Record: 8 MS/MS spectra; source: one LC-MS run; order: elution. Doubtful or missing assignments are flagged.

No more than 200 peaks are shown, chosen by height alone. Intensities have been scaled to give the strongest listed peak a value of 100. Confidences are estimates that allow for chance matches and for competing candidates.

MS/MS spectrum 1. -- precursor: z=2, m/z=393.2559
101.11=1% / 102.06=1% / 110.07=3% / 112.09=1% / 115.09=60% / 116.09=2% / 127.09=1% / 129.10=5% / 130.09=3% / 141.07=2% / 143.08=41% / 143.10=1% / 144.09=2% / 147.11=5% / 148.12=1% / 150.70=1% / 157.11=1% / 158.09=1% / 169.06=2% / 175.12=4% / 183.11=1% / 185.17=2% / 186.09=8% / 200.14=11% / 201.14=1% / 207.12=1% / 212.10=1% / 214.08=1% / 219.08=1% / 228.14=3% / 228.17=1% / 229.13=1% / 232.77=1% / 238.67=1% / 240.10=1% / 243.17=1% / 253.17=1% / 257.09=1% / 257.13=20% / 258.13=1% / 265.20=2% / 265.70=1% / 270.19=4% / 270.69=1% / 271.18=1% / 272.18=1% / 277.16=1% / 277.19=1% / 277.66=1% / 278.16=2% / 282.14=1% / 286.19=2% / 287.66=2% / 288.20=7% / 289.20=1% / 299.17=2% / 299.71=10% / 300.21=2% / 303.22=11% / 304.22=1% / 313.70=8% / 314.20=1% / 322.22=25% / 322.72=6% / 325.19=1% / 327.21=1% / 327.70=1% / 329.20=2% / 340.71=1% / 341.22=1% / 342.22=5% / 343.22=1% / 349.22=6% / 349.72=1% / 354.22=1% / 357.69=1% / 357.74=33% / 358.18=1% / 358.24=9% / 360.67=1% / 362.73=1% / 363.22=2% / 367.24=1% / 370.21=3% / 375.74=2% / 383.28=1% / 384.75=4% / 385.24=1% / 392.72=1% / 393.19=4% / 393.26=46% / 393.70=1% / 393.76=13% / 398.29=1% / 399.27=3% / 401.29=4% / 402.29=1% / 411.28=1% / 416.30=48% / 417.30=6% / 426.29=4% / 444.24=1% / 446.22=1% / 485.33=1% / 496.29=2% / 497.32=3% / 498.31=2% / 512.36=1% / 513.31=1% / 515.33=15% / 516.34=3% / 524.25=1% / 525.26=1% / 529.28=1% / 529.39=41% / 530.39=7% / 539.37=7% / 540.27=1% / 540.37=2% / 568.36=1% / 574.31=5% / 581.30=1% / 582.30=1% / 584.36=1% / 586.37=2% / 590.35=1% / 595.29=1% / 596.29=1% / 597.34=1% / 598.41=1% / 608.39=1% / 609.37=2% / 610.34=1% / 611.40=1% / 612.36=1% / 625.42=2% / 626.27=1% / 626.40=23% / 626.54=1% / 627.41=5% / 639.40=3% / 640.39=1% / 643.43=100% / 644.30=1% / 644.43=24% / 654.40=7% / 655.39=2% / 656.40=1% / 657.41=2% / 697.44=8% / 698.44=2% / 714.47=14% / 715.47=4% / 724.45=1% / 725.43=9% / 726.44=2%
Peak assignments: 101.11: immonium K, 112.09: immonium R-17, 115.09: a2, 116.09: a2 13C, 129.10: y1-18, 130.09: y1-17, 143.08: b2, 144.09: b2 13C, 147.11: y1, 148.12: y1 13C, 158.09: int. AN-28, 186.09: int. AN, 200.14: int. NI-28, 201.14: int. NI-28 13C, 228.14: int. NI, 229.13: a3, 240.10: b3-17, 257.13: b3, 265.20: y4(2+), 265.70: y4(2+) 13C, 286.19: y2-17, 299.17: int. ANI, 303.22: y2, 304.22: y2 13C, 313.70: y5-17(2+), 314.20: y5-17(2+) 13C, 322.22: y5(2+), 322.72: y5(2+) 13C, 341.22: int. NII, 342.22: a4, 349.22: y6-17(2+), 349.72: y6-17(2+) 13C, 357.74: y6(2+), 358.24: y6(2+) 13C, 370.21: b4, 383.28: int. IIR, 393.26: prec(2+), 393.76: prec(2+) 13C, 398.29: y3-18, 399.27: y3-17, 416.30: y3, 417.30: y3 13C, 497.32: int. NIIR, 512.36: y4-17, 529.39: y4, 530.39: y4 13C, 611.40: a6, 626.40: y5-17, 627.41: y5-17 13C, 639.40: b6, 643.43: y5, 644.43: y5 13C, 697.44: y6-17, 698.44: y6-17 13C, 714.47: y6, 715.47: y6 13C
First choice: AANIIRK
Certainty: 99%
Modifications: none; Bond coverage: 6 of 6

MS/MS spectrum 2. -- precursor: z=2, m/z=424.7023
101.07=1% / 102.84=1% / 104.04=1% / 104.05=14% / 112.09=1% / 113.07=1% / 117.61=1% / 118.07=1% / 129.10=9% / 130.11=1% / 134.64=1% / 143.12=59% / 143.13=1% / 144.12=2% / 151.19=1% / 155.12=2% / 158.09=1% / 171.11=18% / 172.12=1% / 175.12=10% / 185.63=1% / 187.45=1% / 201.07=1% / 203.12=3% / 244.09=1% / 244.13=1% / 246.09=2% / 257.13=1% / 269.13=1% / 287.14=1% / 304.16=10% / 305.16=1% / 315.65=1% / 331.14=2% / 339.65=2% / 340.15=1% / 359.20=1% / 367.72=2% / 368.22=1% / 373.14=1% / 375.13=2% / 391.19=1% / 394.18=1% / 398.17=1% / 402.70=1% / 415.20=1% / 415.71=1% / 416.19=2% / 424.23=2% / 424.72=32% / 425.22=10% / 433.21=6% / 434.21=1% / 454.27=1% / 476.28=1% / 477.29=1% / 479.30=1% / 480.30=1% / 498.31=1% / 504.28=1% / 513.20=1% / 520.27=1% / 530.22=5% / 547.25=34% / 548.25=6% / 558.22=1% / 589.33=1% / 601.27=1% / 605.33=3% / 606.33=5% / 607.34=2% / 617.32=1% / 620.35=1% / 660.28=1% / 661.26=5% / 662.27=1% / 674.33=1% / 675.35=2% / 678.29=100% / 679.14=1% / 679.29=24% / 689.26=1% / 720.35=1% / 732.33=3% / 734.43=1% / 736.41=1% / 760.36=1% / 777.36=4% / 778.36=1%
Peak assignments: 104.05: immonium M, 112.09: immonium R-17, 143.12: a2, 144.12: a2 13C, 158.09: y1-17, 171.11: b2, 172.12: b2 13C, 175.12: y1, 244.09: int. NE, 246.09: int. MN, 287.14: y2-17, 304.16: y2, 331.14: y5-17(2+), 339.65: y5(2+), 340.15: y5(2+) 13C, 375.13: int. MNE, 415.20: y3-18, 416.19: prec-17(2+), 433.21: y3, 434.21: y3 13C, 530.22: y4-17, 547.25: y4, 548.25: y4 13C, 660.28: y5-18, 661.26: y5-17, 662.27: y5-17 13C, 678.29: y5, 679.29: y5 13C, 777.36: y6, 778.36: y6 13C
First choice: AVMNEER
Certainty: 99%
Modifications: none; Bond coverage: 6 of 6

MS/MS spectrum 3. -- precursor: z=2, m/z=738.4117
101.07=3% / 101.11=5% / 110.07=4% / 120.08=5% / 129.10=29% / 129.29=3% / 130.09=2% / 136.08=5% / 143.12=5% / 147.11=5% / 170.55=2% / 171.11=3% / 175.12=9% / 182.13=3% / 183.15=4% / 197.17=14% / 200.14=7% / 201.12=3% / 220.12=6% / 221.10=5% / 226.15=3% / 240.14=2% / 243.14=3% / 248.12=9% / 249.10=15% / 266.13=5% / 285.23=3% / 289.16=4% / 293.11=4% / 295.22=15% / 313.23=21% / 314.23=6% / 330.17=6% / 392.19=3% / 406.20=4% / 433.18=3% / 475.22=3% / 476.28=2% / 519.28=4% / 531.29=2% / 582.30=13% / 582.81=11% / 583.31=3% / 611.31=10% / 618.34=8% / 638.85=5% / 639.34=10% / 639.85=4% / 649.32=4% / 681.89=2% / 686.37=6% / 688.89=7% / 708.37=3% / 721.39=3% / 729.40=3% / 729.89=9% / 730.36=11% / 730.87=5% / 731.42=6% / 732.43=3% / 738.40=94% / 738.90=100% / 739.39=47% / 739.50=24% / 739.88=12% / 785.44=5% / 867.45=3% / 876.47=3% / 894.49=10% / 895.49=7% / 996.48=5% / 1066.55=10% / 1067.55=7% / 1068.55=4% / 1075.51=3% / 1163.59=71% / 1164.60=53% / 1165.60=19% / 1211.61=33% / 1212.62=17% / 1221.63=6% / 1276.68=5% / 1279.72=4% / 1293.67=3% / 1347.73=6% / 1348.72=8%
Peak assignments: 101.11: a1, 136.08: immonium Y, 175.12: y1, 182.13: b2-18, 200.14: b2, 285.23: a3, 289.16: y3, 295.22: b3-18, 313.23: b3, 314.23: b3 13C, 392.19: int. DYI, 433.18: int. PGDY, 519.28: y5, 582.30: y11(2+), 582.81: y11(2+) 13C, 583.31: y11(2+) 13C2, 618.34: y6, 638.85: y12(2+), 729.40: prec-18(2+), 729.89: prec-17(2+), 731.42: y7, 732.43: y7 13C, 894.49: y8, 895.49: y8 13C, 1066.55: y10, 1067.55: y10 13C, 1068.55: y10 13C2, 1163.59: y11, 1164.60: y11 13C, 1165.60: y11 13C2, 1276.68: y12, 1347.73: y13
First choice: KALPGDYIVMVGGR
Certainty: 99%
Modifications: none; Bond coverage: 10 of 13

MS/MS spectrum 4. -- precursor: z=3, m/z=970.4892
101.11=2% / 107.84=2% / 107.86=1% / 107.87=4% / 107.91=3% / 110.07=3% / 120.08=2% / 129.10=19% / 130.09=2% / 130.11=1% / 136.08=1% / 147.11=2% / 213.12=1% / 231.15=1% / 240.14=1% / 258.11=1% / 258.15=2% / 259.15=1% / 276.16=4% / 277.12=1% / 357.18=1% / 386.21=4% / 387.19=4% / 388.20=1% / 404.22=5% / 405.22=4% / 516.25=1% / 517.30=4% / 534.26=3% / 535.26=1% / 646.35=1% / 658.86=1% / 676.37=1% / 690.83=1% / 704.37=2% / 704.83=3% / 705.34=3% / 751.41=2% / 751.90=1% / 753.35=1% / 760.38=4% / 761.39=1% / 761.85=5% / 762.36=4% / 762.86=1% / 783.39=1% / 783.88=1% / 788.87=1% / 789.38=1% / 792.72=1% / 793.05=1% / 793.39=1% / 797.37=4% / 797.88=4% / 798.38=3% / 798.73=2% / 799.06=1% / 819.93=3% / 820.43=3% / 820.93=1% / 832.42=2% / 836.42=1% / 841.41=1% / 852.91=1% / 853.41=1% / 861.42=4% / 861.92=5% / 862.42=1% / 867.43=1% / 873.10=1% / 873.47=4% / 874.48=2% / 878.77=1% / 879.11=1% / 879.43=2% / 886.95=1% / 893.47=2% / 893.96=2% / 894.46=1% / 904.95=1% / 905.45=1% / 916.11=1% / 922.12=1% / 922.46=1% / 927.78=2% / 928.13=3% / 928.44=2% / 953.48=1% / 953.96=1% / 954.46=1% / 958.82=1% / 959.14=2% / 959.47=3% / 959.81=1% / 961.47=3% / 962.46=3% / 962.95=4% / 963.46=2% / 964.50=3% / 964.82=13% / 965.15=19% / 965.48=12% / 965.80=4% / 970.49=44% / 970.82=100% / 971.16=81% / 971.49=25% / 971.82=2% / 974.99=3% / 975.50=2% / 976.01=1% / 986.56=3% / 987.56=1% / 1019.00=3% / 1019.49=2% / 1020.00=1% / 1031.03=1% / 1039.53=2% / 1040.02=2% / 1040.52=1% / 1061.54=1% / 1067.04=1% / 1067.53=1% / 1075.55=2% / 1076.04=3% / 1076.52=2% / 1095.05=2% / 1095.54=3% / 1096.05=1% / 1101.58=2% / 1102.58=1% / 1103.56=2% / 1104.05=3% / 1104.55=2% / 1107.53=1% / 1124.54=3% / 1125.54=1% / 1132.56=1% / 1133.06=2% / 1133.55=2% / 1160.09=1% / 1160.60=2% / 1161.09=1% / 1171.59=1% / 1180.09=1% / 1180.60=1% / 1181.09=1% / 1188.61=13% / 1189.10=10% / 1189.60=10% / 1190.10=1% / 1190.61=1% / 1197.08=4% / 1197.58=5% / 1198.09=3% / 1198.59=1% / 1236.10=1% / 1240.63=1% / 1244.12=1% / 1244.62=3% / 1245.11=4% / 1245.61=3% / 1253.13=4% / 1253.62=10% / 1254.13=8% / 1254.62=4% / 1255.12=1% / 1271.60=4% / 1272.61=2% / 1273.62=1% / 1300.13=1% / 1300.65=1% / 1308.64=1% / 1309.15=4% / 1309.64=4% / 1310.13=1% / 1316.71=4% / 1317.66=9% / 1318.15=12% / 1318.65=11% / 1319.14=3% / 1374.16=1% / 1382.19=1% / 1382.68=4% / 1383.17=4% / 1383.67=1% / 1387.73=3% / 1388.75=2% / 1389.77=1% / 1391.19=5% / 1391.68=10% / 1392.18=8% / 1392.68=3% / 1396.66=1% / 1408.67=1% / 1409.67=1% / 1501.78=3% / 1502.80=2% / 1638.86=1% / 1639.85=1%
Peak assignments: 101.11: a1, 110.07: immonium H, 120.08: immonium F, 129.10: y1-18, 130.09: y1-17, 130.11: y1-18 13C, 136.08: immonium Y, 147.11: y1, 258.11: int. QE, 258.15: y2-18, 259.15: b2-17, 276.16: y2, 277.12: int. FE, 357.18: int. LNE, 386.21: y3-18, 387.19: y3-17, 388.20: y3-17 13C, 404.22: y3, 516.25: b4-18, 517.30: y4, 534.26: b4, 535.26: b4 13C, 646.35: y5, 658.86: y11(2+), 676.37: a6, 704.37: b6, 704.83: b11(2+), 751.41: y13(2+), 751.90: y13(2+) 13C, 753.35: b12-17(2+), 760.38: y6, 761.39: y6 13C, 761.85: b12(2+), 762.36: b12(2+) 13C, 762.86: b12(2+) 13C2, 788.87: b13-17(2+), 789.38: b13-17(2+) 13C, 797.37: b13(2+), 797.88: b13(2+) 13C, 798.38: b13(2+) 13C2, 819.93: y14(2+), 820.43: y14(2+) 13C, 820.93: y14(2+) 13C2, 832.42: b7, 852.91: b14-17(2+), 861.42: b14(2+), 861.92: b14(2+) 13C, 862.42: b14(2+) 13C2, 873.47: y7, 874.48: y7 13C, 878.77: y22(3+), 879.11: y22(3+) 13C, 893.47: y15(2+), 904.95: b15(2+), 905.45: b15(2+) 13C, 927.78: y23(3+), 928.13: y23(3+) 13C, 961.47: b8, 962.46: b16(2+), 964.50: prec-18(3+), 964.82: prec-17(3+), 965.15: prec-17(3+) 13C, 965.48: prec-17(3+) 13C2, 970.49: prec(3+), 970.82: prec(3+) 13C, 971.16: prec(3+) 13C2, 971.49: prec(3+) 13C3, 974.99: y16(2+), 975.50: y16(2+) 13C, 976.01: y16(2+) 13C2, 986.56: y8, 1019.00: b17(2+), 1019.49: b17(2+) 13C, 1020.00: b17(2+) 13C2, 1031.03: y17-17(2+), 1039.53: y17(2+), 1067.04: b18-17(2+), 1067.53: b18-17(2+) 13C, 1075.55: b18(2+), 1076.04: b18(2+) 13C, 1095.05: y18-17(2+), 1095.54: y18-17(2+) 13C, 1096.05: y18-17(2+) 13C2, 1101.58: y9, 1102.58: y9 13C, 1103.56: y18(2+), 1107.53: b9-17, 1124.54: b9, 1125.54: b9 13C, 1132.56: b19(2+), 1133.06: b19(2+) 13C, 1133.55: b19(2+) 13C2, 1160.09: y19(2+), 1160.60: y19(2+) 13C, 1161.09: y19(2+) 13C2, 1171.59: y10-17, 1180.09: y20-17(2+), 1180.60: y20-17(2+) 13C, 1181.09: y20-17(2+) 13C2, 1188.61: y10, 1189.60: y10 13C, 1190.61: y10 13C2, 1197.08: b20(2+), 1197.58: b20(2+) 13C, 1198.09: b20(2+) 13C2, 1198.59: b20(2+) 13C3, 1244.12: y21-18(2+), 1244.62: b21-18(2+), 1245.11: b21-17(2+), 1245.61: b21-17(2+) 13C, 1253.13: y21(2+), 1253.62: b21(2+), 1254.13: b21(2+) 13C, 1271.60: b10, 1272.61: b10 13C, 1273.62: b10 13C2, 1308.64: b22-18(2+), 1309.15: b22-17(2+), 1309.64: b22-17(2+) 13C, 1310.13: b22-17(2+) 13C2, 1316.71: y11, 1317.66: b22(2+), 1382.19: b23(2+), 1382.68: y23-17(2+), 1383.17: y23-17(2+) 13C, 1383.67: y23-17(2+) 13C2, 1387.73: y12, 1391.19: y23(2+), 1391.68: y23(2+) 13C, 1392.18: y23(2+) 13C2, 1392.68: y23(2+) 13C3, 1408.67: b11, 1409.67: b11 13C, 1501.78: y13, 1638.86: y14, 1639.85: y14 13C
First choice: KFEEGLQEYFHNAKSDILNEIQEK
Certainty: 99%
Modifications: none; Bond coverage: 23 of 23

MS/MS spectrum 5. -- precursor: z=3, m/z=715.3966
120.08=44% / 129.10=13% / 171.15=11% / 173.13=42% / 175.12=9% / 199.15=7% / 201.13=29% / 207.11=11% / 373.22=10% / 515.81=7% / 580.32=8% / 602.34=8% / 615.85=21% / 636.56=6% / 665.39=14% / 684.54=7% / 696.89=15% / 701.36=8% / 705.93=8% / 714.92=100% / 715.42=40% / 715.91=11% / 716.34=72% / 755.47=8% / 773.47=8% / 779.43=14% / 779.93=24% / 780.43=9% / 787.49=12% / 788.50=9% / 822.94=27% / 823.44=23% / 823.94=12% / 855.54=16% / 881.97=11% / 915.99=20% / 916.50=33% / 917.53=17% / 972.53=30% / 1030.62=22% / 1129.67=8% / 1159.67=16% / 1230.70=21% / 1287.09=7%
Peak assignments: 173.13: a2, 175.12: y1, 201.13: b2, 515.81: y9(2+), 615.85: y11(2+), 773.47: y7, 779.43: y14(2+), 779.93: y14(2+) 13C, 780.43: y14(2+) 13C2, 822.94: y15(2+), 823.44: y15(2+) 13C, 823.94: y15(2+) 13C2, 915.99: y17(2+), 972.53: y18(2+), 1030.62: y9, 1129.67: y10, 1230.70: y11
First choice: TVISVSPDDTVEKAAVLMLR
Certainty: 90%
Modifications: none; Bond coverage: 9 of 19

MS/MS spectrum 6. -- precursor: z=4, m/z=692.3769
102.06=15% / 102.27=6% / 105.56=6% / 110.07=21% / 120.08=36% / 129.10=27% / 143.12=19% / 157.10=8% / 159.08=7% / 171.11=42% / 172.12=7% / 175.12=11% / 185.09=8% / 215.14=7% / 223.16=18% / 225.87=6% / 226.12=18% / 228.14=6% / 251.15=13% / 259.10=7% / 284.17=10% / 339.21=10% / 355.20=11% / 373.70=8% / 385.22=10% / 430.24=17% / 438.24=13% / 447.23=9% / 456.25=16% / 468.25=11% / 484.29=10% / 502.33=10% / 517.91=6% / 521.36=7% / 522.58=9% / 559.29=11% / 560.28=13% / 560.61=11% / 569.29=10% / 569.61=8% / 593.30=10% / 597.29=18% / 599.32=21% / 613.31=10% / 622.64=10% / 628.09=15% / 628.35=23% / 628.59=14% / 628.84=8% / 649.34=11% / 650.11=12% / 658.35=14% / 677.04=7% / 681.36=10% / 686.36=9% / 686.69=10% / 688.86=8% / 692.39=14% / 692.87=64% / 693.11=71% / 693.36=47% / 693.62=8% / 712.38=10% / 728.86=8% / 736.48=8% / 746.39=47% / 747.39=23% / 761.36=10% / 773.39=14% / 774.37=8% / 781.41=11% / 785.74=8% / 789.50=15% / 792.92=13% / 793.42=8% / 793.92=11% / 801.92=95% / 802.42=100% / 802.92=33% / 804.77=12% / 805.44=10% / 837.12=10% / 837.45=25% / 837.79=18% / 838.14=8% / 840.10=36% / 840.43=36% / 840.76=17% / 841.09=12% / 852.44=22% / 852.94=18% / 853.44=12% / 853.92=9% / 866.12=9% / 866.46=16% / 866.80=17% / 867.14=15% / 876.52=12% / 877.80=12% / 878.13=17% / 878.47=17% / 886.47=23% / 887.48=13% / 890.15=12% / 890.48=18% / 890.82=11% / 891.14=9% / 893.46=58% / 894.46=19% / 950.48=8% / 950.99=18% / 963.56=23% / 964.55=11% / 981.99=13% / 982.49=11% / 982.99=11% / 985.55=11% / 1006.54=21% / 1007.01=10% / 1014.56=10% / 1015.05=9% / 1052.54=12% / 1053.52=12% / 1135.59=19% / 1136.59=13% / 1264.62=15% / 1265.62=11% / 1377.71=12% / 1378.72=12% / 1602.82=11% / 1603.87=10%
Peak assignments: 102.06: immonium E, 143.12: a2, 171.11: b2, 172.12: b2 13C, 175.12: y1, 355.20: b4, 430.24: y4, 559.29: y5, 628.09: y23(4+), 628.35: y23(4+) 13C, 628.59: y23(4+) 13C2, 628.84: y23(4+) 13C3, 658.35: y6, 773.39: y7, 804.77: y22(3+), 837.12: y23(3+), 837.45: y23(3+) 13C, 837.79: y23(3+) 13C2, 866.12: y24(3+), 886.47: y8, 887.48: y8 13C, 985.55: y9, 1014.56: y18(2+)
First choice: VASPADVVKMGQELEVKVLDVEPTGR
Certainty: 90%
Modifications: none; Bond coverage: 11 of 25

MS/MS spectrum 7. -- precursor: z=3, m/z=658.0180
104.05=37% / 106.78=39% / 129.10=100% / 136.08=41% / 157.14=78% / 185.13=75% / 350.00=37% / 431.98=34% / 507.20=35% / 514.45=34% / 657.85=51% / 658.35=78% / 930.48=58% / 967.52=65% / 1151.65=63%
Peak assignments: 104.05: immonium M, 129.10: y1-18, 136.08: immonium Y, 157.14: a2, 185.13: b2, 967.52: y8, 1151.65: y10
First choice: IAGVADYMALGVEM(+15.99)FKIK
Certainty: 60%

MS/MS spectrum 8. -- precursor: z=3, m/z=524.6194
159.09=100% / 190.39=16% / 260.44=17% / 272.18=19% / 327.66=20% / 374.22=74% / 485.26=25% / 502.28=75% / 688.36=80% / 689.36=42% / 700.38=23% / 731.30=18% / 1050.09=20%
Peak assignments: 159.09: immonium W, 272.18: a2, 374.22: y4, 485.26: y5-17, 502.28: y5, 688.36: y6, 689.36: y6 13C, 700.38: b6
First choice: WIDTLAALWQAGAR
Certainty: 90%
Modifications: none; Bond coverage: 4 of 13

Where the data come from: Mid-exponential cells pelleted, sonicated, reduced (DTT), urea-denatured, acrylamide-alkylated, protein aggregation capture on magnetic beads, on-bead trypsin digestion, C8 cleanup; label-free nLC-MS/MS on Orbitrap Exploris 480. Conditions of this sample: material: cells; genotype: wild type; treatment: electron donor: ethanol; dose: 20 mM; medium: sulfate basal medium with cobalt and vitamin B12; time: mid-exponential phase. The proteins underwent trypsin digestion. Which instrument and fragmentation? Orbitrap Exploris 480 and HCD.